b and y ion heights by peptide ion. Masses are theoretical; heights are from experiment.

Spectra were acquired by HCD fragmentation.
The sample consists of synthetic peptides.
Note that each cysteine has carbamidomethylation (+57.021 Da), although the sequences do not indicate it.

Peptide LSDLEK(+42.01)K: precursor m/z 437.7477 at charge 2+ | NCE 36
147.113:0.250 [y1]  201.123:0.270 [b2]  316.150:0.150 [b3]  317.218:1.000 [y2]
446.261:0.240 [y3]  559.345:0.280 [y4]  674.372:0.190 [y5]  761.404:0.400 [y6]

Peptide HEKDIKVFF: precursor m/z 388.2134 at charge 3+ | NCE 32
166.086:1.000 [y1]  255.619:0.230 [b4^2]  267.109:0.480 [b2]  312.161:0.020 [b5^2]
313.155:0.140 [y2]  327.205:0.030 [y5^2]  376.208:0.410 [b6^2]  395.204:0.070 [b3]
425.743:0.340 [b7^2]  499.277:0.150 [b8^2]  510.231:0.250 [b4]  540.318:0.090 [y4]
623.315:0.240 [b5]  653.402:0.010 [y5]  751.410:0.090 [b6]  850.478:0.030 [b7]

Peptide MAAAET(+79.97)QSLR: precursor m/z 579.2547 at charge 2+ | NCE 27
175.119:0.170 [y1]  203.085:0.830 [b2]  274.122:0.580 [b3]  345.159:0.120 [b4]
375.235:0.270 [y3]  478.216:0.460 [y8^2]  503.294:0.200 [y4]  513.734:0.270 [y9^2]
684.308:0.210 [y5]  813.350:0.370 [y6]  884.387:0.680 [y7]  955.424:1.000 [y8]
1026.462:0.380 [y9]

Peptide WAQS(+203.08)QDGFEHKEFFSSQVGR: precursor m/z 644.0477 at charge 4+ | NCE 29
175.119:0.150 [y1]  232.140:0.120 [y2]  258.124:0.960 [b2]  331.209:0.170 [y3]
386.182:0.470 [b3]  459.267:0.250 [y4]  546.299:0.200 [y5]  552.271:0.240 [y14^3]
592.807:0.230 [y10^2]  633.331:0.710 [y6]  661.336:0.270 [y11^2]  780.400:0.740 [y7]
827.902:0.970 [y14^2]  885.416:1.000 [y15^2]  927.468:0.510 [y8]  949.445:0.430 [y16^2]
1056.511:0.700 [y9]  1321.665:0.150 [y11]

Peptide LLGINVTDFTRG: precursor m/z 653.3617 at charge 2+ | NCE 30
227.175:0.390 [b2]  232.140:0.020 [y2]  284.197:0.590 [b3]  333.188:0.040 [y3]
348.669:0.010 [y6^2]  397.281:0.060 [b4]  480.257:0.190 [y4]  511.324:0.030 [b5]
595.283:0.170 [y5]  596.820:0.050 [y11^2]  610.392:0.040 [b6]  696.331:0.790 [y6]
795.400:0.340 [y7]  909.442:1.000 [y8]  1022.527:0.110 [y9]  1079.548:0.860 [y10]
1192.632:0.050 [y11]

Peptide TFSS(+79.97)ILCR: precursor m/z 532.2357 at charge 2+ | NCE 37
175.119:1.000 [y1]  249.123:0.240 [b2]  335.150:0.200 [y2]  448.234:0.350 [y3]
561.318:0.170 [y4]

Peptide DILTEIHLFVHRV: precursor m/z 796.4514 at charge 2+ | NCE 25
229.118:0.300 [b2]  274.187:0.320 [y2]  342.202:0.250 [b3]  411.246:0.610 [y3]
443.250:0.190 [b4]  454.267:0.100 [y7^2]  510.315:0.330 [y4]  572.293:0.290 [b5]
575.330:0.170 [y9^2]  625.854:0.590 [y10^2]  657.383:0.760 [y5]  682.396:0.730 [y11^2]
685.377:0.200 [b6]  737.912:0.970 [b12^2]  738.938:0.600 [y12^2]  770.467:0.480 [y6]
822.436:0.330 [b7]  907.526:1.000 [y7]  935.520:0.430 [b8]  1020.610:0.420 [y8]
1082.588:0.230 [b9]  1149.653:0.210 [y9]  1181.656:0.240 [b10]  1250.700:0.180 [y10]
1318.715:0.100 [b11]

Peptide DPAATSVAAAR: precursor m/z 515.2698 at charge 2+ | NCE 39
175.119:0.340 [y1]  213.087:0.750 [b2]  246.156:0.060 [y2]  284.124:0.970 [b3]
317.193:0.100 [y3]  355.161:0.190 [b4]  388.230:0.300 [y4]  456.209:0.030 [b5]
457.756:0.020 [y10^2]  487.299:0.230 [y5]  574.331:0.590 [y6]  675.378:1.000 [y7]
746.416:0.830 [y8]  817.453:0.540 [y9]

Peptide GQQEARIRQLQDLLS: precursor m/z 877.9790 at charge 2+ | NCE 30
186.087:0.040 [b2]  219.134:0.030 [y2]  314.146:0.030 [b3]  447.245:0.010 [y4]
470.260:0.030 [b8^2]  534.289:0.020 [b9^2]  590.831:0.030 [b10^2]  654.860:0.060 [b11^2]
656.888:0.130 [y11^2]  670.327:0.030 [b6]  712.374:1.000 [b12^2]  768.916:0.100 [b13^2]
783.411:0.020 [b7]  785.439:0.020 [y13^2]  825.458:0.180 [b14^2]  849.468:0.010 [y14^2]
939.512:0.020 [b8]  972.547:0.020 [y8]  1085.631:0.020 [y9]

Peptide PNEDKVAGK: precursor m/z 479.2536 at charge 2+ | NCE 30
147.113:0.190 [y1]  204.134:0.290 [y2]  212.103:0.470 [b2]  275.171:0.280 [y3]
341.146:0.170 [b3]  374.240:0.140 [y4]  406.201:0.010 [b8^2]  430.727:0.280 [y8^2]
456.173:0.130 [b4]  502.335:0.170 [y5]  584.267:0.110 [b5]  617.362:0.260 [y6]
683.336:0.120 [b6]  746.404:0.590 [y7]  754.373:0.120 [b7]  811.394:0.060 [b8]
860.447:1.000 [y8]

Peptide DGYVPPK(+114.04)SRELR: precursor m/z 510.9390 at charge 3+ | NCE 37
173.056:0.020 [b2]  175.119:0.070 [y1]  288.203:0.120 [y2]  336.119:0.140 [b3]
417.246:0.010 [y3]  451.762:0.010 [y6^2]  500.288:0.220 [y7^2]  548.815:1.000 [y8^2]
598.349:0.200 [y9^2]  679.881:0.020 [y10^2]  999.569:0.030 [y7]